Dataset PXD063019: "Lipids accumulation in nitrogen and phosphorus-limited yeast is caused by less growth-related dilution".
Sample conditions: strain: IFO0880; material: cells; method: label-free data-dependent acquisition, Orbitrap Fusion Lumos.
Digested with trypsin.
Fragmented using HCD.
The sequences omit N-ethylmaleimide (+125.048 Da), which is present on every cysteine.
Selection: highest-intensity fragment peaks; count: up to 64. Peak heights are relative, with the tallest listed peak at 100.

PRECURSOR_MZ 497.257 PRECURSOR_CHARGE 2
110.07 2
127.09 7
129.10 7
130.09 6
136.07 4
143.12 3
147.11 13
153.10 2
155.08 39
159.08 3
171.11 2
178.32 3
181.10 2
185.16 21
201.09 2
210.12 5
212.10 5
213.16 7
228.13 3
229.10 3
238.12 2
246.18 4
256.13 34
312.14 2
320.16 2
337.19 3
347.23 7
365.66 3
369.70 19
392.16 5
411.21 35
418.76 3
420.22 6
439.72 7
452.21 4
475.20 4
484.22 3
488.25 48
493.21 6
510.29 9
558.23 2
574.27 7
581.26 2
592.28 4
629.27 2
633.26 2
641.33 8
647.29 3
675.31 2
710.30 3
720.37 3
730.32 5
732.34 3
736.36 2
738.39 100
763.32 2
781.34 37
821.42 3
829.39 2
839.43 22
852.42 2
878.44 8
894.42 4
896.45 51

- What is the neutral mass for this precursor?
  By the relation M = (m/z − 1.00728) × 2, M is 992.499 Da.

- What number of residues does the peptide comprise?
  Peptide length = 9 residues.

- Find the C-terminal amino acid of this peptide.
  Lysine [K].

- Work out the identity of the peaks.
  y1 +K	147.11
y2 +V	246.18
y3 +T	347.23
y4 +Y	510.29
y5 +M	641.33
y6 +P	738.39
y6(2+)	369.70
y7 +T	839.43
y7(2+)	420.22
y8 +G	896.45
b2 +PG	155.08
b3 +T	256.13
b5 +PM	484.22
b6 +Y	647.29
y1-H2O	129.10
y1-NH3	130.09
y6-H2O	720.37
y7-H2O	821.42
y7-H2O(2+)	411.21
y8-H2O	878.44
y8-H2O(2+)	439.72
b3-H2O	238.12
b6-H2O	629.27
b7-H2O	730.32
b8-H2O	829.39
a2	127.09
a3	228.13
precursor-H2O(2+)	488.25
int GT	159.08
int PM	229.10
int PMY	392.16
int TPMY	493.21
int PMYTV	592.28
Imm-Y	136.07

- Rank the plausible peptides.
  1. PGTPMYTVK: 99%

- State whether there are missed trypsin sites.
  The peptide contains none.

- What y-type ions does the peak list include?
  y1, y2, y3, y4, y5, y6, y7 and y8.

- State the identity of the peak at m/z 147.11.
  The ion y1 accounts for m/z 147.11: the last residue (K), charge 1+.

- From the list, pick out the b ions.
  b2, b3, b5 and b6.